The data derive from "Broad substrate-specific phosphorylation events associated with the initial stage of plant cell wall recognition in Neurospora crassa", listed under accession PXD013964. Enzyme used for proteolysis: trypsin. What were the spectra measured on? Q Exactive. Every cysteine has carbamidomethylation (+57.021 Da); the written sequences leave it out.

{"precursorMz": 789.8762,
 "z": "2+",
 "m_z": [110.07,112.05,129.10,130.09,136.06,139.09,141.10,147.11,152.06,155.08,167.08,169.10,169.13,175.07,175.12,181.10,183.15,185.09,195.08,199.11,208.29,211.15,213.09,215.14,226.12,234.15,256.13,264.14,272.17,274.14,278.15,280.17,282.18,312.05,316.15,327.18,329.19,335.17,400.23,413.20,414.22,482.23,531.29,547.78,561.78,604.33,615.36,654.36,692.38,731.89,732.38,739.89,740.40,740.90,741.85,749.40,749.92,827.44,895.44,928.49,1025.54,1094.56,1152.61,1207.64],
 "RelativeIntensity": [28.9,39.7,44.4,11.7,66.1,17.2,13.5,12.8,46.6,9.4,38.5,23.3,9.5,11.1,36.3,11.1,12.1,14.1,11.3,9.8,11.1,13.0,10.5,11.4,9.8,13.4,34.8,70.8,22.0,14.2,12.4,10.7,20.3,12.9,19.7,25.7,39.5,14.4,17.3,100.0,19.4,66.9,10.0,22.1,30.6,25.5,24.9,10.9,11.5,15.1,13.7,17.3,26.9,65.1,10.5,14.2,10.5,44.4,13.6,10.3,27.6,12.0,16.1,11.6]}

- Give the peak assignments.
  175.12 [y1], 329.19 [y3], 400.23 [y4], 615.36 [y6], 827.44 [y8], 414.22 [y8^2+], 928.49 [y9], 1025.54 [y10], 175.07 [b2], 274.14 [b3], 1094.56 [y11-H3PO4], 547.78 [y11-H3PO4^2+], 1207.64 [y12-H3PO4], 604.33 [y12-H3PO4^2+], 256.13 [b3-H2O], 226.12 [APG internal]

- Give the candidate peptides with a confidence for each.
  SSVLS[Phospho]PTPDSKAPGR
Estimated probability: 99%

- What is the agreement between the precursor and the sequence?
  Theory gives m/z 789.8798; the error is then -4.6 ppm.